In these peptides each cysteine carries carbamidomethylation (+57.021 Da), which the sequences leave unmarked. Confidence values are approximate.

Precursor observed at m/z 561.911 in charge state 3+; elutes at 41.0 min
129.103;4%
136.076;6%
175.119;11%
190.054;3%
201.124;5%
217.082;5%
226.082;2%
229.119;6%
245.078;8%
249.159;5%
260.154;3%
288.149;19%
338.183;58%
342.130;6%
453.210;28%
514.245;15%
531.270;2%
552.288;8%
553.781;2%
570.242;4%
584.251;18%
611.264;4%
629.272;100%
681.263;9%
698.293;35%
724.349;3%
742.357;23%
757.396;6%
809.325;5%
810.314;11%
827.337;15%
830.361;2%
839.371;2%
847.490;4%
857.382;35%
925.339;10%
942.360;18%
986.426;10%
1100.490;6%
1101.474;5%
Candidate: RMPEDLDENMDYR (almost certain, 99%)
Modifications: none; Formula: C68H106N20O26S2; Explained intensity: 91%; Cleavages seen: 10 of 12; Protein match: PR domain zinc finger protein 5 (PRDM5, Q9NQX1); Position in protein: 43-55; Precursor neutral mass: 1682.711 Da; Residues whose order the peaks leave open: R1-M2, P3-E4
Labelled peaks: b5 629.27 | y2 338.18 | y5 698.29 | b7 857.38 | y3 453.21 | b6 742.36 | b2 288.15 | y7 942.36 | y4 584.25 | b4 514.25 | y6 827.34 | y6-17 810.31 | y1 175.12 | y7-17 925.34 | b8 986.43 | y5-17 681.26 | internal ED 245.08 | immonium Y 136.08 | internal PED 342.13 | internal DL 229.12 | y6-18 809.33 | internal DL-28 201.12 | internal ED-28 217.08 | b5-18 611.26 | internal PEDLD 570.24 | b6-18 724.35 | a2 260.15 | b7-18 839.37

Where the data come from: Organism of origin: Homo sapiens. Protease: trypsin. Frag. method: HCD.